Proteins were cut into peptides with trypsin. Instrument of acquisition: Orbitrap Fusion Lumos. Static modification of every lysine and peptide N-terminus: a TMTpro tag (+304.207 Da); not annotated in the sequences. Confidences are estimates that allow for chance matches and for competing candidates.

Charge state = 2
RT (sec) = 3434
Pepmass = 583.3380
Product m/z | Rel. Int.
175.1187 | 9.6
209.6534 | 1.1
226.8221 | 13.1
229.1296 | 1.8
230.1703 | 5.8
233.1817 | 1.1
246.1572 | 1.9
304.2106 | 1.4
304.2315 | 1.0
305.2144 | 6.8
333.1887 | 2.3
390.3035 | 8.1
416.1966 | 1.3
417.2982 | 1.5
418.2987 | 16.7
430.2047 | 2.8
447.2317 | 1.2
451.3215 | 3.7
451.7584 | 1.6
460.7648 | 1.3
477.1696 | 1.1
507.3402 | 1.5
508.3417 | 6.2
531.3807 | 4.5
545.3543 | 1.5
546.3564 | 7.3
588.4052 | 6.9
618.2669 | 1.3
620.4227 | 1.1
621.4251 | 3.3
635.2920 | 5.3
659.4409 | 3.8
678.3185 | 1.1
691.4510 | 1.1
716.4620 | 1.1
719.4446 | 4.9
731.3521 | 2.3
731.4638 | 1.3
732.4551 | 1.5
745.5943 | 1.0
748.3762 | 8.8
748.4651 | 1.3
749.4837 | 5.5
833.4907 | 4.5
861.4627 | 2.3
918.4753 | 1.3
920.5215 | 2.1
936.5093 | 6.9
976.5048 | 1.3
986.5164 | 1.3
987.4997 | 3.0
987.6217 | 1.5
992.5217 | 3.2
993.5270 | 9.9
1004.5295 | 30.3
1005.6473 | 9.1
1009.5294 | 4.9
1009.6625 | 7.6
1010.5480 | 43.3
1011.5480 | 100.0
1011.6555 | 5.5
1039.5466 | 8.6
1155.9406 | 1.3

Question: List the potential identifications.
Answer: ILGMNSAR (confidence 99%)

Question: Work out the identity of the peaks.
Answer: 418.2987 (b1); 175.1187 (y1); 748.3762 (y7); 390.3035 (a1); 588.4052 (b3); 305.2144 (intact tag); 635.2920 (y6); 719.4446 (b4); 833.4907 (b5); 531.3807 (b2); 430.2047 (y4-NH3); 731.3521 (y7-NH3); 333.1887 (y3); 920.5215 (b6); 246.1572 (y2); 229.1296 (y2-NH3); 416.1966 (internal LGMN); 618.2669 (y6-NH3); 447.2317 (y4); 691.4510 (a4)

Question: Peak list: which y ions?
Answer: y1, y2, y3, y4, y6 and y7.